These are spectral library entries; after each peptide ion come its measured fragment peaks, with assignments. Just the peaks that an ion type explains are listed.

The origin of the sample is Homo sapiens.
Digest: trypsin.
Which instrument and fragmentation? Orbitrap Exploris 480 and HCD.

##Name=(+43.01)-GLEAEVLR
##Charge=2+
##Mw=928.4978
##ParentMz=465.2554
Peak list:
587.352/1.00 = y5; 716.395/0.84 = y6; 214.119/0.36 = b2; 516.316/0.32 = y4; 175.119/0.21 = y1; 387.272/0.19 = y3; 698.384/0.18 = y6-H2O; 288.204/0.14 = y2; 343.162/0.13 = b3; 102.055/0.13 = imm(E)
243.135/0.12 = int LE; 186.123/0.11 = a2; 300.156/0.08 = int AEV; 101.035/0.04 = b1; 414.198/0.04 = b4; 315.167/0.04 = a3; 271.177/0.04 = y2-NH3; 829.474/0.03 = y7; 158.092/0.03 = y1-NH3; 201.087/0.03 = int EA
498.302/0.03 = y4-H2O; 183.076/0.03 = int EA-H2O
Chance of being right: 0.85

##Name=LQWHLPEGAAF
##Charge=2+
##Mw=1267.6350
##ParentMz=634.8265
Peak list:
166.087/1.00 = y1; 678.374/0.63 = b5; 237.124/0.53 = y2; 1032.531/0.52 = b9; 242.151/0.32 = b2; 159.092/0.29 = imm(W); 565.289/0.24 = b4; 961.494/0.24 = b8; 1103.572/0.15 = b10; 1004.539/0.14 = a9
1027.507/0.13 = y9
Chance of being right: 0.99

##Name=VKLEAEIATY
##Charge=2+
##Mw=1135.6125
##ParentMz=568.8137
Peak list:
136.076/1.00 = imm(Y); 182.081/0.64 = y1; 283.129/0.43 = y2; 265.119/0.30 = y2-H2O; 854.503/0.22 = b8; 783.464/0.19 = b7; 670.381/0.19 = b6; 443.213/0.08 = int LEAE; 955.553/0.08 = b9; 314.173/0.07 = int LEA
891.443/0.07 = y8-H2O; 228.171/0.06 = b2
Chance of being right: 0.99

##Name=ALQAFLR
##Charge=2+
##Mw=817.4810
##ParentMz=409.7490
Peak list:
86.097/1.00 = imm(L/I); 157.134/0.89 = a2; 634.368/0.81 = y5; 506.310/0.49 = y4; 120.081/0.45 = imm(F); 175.119/0.33 = y1; 101.071/0.31 = imm(Q); 185.129/0.25 = b2; 617.343/0.23 = y5-NH3; 435.273/0.19 = y3
214.156/0.14 = int LQ-CO; 288.204/0.11 = y2; 313.188/0.07 = b3; 242.150/0.07 = int LQ; 271.178/0.05 = y2-NH3
Chance of being right: 0.98